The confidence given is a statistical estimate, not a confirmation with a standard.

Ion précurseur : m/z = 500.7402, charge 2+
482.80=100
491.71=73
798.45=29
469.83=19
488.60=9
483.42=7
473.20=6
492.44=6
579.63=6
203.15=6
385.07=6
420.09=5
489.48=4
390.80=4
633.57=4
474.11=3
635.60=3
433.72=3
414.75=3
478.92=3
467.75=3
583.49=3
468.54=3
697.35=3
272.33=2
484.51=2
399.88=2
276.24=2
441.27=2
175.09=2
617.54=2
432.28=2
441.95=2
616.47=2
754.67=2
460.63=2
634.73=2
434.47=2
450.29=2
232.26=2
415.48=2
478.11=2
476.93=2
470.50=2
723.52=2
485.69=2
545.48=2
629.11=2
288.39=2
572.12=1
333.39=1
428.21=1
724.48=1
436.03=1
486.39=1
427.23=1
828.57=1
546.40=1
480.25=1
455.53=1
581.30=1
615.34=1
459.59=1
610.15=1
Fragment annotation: 175.09 -> a2, 203.15 -> b2, 276.24 -> a3, 491.71 -> prec-18^2, 697.35 -> y5, 798.45 -> y6
Plausible peptides:
#1 TTTNYSWK	0.99
Calculated mass: 999.4662 Da
Mass error: -0.3 ppm
Cleavages seen: 2 of 7
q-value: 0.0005
Source protein: Metalloendopeptidase (A0A8W8P5E3)
Organism: Magallana gigas
Order taken from the database: N4-K8

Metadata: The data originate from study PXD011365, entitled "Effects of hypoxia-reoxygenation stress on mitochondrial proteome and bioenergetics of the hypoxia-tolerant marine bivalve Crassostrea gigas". Biological source: Magallana gigas. Conditions of this sample: material: gill mitochondria. The protease used was trypsin. Fragmentation was done with CID. MS2 resolution: low (0.5 m/z tolerance).